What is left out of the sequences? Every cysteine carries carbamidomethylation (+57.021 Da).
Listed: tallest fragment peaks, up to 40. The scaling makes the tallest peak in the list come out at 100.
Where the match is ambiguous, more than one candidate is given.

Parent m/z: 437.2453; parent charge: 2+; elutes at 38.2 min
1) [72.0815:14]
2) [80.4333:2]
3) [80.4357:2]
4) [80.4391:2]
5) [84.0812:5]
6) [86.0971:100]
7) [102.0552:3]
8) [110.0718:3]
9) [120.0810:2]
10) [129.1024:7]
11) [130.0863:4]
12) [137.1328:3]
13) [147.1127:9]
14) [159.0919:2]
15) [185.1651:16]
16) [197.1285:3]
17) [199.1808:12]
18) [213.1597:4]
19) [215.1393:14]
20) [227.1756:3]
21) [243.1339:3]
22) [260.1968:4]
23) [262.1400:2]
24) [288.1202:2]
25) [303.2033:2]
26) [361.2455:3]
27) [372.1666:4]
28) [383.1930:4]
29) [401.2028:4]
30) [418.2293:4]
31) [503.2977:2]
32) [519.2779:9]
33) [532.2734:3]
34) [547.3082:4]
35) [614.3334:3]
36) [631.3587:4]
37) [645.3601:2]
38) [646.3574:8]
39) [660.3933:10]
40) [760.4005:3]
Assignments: 147.1127 is y1, 260.1968 is y2, 503.2977 is y4, 631.3587 is y5, 760.4005 is y6, 243.1339 is b2, 129.1024 is y1-H2O, 130.0863 is y1-NH3, 614.3334 is y5-NH3, 215.1393 is a2, 372.1666 is QGW internal, 84.0812 is immonium K-NH3, 86.0971 is immonium L/I, 102.0552 is immonium E, 159.0919 is immonium W
ID: LEQGWIK
Confidence: very high, 99%
Mods: none
Formula: C41H64N10O11
Calculated monoisotopic mass: 872.4756 Da
Precursor error: +0.5 ppm
Share of listed intensity explained: 58%
Bonds covered: 5 of 6
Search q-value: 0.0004
Source protein: Urocanate hydratase (hutU, A0A0B7GRK8)
Location: 286-292
Observed mass: 872.476 Da
Residues the ladder does not order: G4-W5

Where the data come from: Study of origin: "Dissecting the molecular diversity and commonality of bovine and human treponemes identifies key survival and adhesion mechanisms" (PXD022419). Recorded for this sample: organism: Treponema phagedenis; material: cell pellet. The peptides result from digestion with trypsin. Acquired on Q Exactive.